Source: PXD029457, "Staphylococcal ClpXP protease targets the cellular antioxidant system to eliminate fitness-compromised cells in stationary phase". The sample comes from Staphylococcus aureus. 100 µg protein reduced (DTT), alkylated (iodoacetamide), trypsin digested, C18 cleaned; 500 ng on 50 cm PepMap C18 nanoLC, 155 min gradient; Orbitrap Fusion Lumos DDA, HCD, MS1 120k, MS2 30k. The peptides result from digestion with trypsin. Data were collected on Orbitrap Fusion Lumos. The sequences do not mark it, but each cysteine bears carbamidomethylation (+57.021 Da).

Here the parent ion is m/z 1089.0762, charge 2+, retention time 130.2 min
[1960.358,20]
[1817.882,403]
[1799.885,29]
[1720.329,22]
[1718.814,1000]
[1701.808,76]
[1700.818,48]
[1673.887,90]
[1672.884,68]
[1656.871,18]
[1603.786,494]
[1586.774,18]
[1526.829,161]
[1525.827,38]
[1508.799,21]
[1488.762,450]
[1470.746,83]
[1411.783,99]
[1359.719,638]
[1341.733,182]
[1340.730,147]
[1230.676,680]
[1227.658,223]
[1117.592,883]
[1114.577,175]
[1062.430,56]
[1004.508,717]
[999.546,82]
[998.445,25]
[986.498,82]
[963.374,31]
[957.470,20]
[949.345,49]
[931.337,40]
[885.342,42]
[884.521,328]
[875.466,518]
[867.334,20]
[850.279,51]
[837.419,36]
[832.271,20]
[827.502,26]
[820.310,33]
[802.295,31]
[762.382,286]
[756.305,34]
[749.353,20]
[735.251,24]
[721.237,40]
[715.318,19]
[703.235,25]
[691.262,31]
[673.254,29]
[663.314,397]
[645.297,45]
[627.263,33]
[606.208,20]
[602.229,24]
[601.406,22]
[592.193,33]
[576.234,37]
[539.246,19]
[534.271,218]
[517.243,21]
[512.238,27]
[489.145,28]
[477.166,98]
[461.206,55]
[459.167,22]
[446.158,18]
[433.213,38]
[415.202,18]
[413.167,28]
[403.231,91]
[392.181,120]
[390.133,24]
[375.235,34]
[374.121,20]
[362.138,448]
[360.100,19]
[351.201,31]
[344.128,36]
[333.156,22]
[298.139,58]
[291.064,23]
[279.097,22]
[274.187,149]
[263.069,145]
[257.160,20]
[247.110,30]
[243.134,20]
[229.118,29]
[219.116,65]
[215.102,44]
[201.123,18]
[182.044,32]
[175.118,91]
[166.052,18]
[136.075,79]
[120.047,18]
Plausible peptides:
- IDYLFNALIDDGPELIVTR [85%]
- something else [15%]
PTMs: none | Error: -1.7 ppm | Share of listed intensity explained: 16%
Marked peaks:
136.075 imm. Y
175.118 y1
201.123 a2
229.118 b2
375.235 y3
392.181 b3
601.406 y5
749.353 b6-17
827.502 y7
837.419 b7
884.521 y8
999.546 y9
1114.577 y10
1227.658 y11
1340.730 y12
1341.733 y12 13C
1411.783 y13
1508.799 y14-17
1525.827 y14
1672.884 y15
1673.887 y15 13C
Looks chimeric with: VDM[Oxidation]VDDEELLELVEMEVR (2+), giving b2 215.102, y2 274.187, b3 362.138, y3 403.231, b4 461.206, y4 534.271, b5 576.234, y5 663.314, b6 691.262, y6 762.382, y7 875.466, b8 949.345, y8 1004.508, b9 1062.430, y9 1117.592, y10 1230.676, y11 1359.719, y12 1488.762, y13 1603.786, y14 1718.814, y15 1817.882